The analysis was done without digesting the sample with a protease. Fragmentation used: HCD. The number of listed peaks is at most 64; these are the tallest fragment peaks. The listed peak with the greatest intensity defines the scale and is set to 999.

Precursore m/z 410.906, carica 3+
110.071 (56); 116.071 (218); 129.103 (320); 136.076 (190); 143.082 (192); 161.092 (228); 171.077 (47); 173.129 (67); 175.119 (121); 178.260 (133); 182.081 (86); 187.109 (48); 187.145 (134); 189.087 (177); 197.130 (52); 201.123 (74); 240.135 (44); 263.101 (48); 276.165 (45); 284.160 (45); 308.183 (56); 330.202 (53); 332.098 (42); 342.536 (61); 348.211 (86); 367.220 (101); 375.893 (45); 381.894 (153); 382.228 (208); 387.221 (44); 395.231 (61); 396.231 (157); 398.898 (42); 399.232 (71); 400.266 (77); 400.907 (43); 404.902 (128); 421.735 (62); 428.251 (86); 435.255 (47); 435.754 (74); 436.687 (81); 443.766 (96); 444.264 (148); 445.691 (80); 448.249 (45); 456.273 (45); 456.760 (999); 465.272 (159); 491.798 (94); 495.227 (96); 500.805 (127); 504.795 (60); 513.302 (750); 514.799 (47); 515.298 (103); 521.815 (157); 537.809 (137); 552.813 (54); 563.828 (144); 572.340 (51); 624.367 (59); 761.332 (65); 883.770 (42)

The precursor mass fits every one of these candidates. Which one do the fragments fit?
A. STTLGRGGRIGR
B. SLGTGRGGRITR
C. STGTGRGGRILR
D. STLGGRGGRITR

D. Matched b and y ions: 5 for A, 6 for B, 4 for C and 8 for D.

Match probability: 0.99
What each peak is: 456.760: y9-NH3++ | 513.302: y10-NH3++ | 161.092: a2+ | 382.228: y11+++ isotope | 189.087: b2+ | 465.272: y9++ | 521.815: y10++ | 381.894: y11+++ | 563.828: y11-NH3++ | 404.902: precursor-H2O+++ | 175.119: y1+ | 428.251: y8-NH3++ | 348.211: y10+++ | 421.735: b9++ | 330.202: y6++ | 572.340: y11++ | 171.077: b2-H2O+ | 276.165: y2+ | 284.160: b3-H2O+ | 456.273: y9-H2O++